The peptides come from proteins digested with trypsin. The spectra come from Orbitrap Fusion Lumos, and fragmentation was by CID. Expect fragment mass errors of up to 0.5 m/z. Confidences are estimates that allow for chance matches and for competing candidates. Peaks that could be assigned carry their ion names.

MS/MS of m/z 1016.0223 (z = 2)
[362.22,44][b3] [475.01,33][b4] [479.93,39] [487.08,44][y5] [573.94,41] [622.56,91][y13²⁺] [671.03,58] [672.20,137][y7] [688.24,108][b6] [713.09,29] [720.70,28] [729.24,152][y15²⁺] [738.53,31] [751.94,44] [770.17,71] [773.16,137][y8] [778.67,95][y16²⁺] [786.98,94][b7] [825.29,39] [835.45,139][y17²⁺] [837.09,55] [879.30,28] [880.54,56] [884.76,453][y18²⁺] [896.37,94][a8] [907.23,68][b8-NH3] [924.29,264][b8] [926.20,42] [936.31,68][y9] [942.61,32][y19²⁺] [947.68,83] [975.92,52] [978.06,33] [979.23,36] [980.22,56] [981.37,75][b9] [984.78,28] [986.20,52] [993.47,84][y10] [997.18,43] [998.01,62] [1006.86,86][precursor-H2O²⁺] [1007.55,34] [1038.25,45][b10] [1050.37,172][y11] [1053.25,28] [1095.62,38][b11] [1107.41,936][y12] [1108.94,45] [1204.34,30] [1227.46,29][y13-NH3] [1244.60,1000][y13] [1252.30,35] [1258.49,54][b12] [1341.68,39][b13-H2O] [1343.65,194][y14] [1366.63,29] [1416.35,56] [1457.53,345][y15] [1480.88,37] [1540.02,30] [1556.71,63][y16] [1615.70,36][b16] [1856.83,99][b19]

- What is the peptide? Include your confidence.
  FDVLVNVHGGGYTGQAGAIR
Estimated confidence: 0.99